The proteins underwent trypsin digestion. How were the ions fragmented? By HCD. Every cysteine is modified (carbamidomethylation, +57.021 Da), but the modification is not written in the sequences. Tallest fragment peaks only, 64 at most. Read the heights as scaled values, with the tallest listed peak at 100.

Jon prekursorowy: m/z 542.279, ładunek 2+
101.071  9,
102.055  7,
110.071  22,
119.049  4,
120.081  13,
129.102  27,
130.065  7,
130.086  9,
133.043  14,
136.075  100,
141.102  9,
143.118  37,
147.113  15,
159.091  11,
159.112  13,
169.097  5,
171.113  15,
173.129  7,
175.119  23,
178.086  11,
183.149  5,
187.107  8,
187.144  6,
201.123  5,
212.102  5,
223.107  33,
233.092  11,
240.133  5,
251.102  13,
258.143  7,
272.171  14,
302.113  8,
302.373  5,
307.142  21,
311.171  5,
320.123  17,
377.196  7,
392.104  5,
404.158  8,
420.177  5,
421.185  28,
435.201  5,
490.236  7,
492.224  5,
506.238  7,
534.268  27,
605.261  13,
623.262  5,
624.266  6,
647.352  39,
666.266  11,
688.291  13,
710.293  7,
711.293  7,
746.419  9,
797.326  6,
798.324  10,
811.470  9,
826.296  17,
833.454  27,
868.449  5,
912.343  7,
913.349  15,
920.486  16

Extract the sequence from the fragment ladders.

Precursor m/z = 542.279, charge = 2+, neutral mass = 1082.543 Da.

Take water plus a proton (19.018) as the start and read the y series from the C-terminus:
y1 147.113: +128.095 = K
y2 307.142: +160.029 = C(+57.02)
y3 421.185: +114.043 = N
y4 534.268: +113.083 = L/I
y5 647.352: +113.084 = L/I
y6 746.419: +99.067 = V
y7 833.454: +87.035 = S
y8 920.486: +87.032 = S
The last y ion falls 163.06 short of MH+, which corresponds to Y

The peptide in the match is YSSVLLNCK, at 1082.543 Da by calculation. The steps do not tell L from I, so the letters chosen there are not shown by the ladders.

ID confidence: 0.99
Fragment annotation:
147.113	y1
307.142	y2
421.185	y3
534.268	y4
647.352	y5
746.419	y6
833.454	y7
920.486	y8
251.102	b2
129.102	y1-H2O
130.086	y1-NH3
404.158	y3-NH3
233.092	b2-H2O
320.123	b3-H2O
223.107	a2
159.112	internal SV-CO
169.097	internal SV-H2O
187.107	internal SV
133.043	Imm-C(cam)
136.075	Imm-Y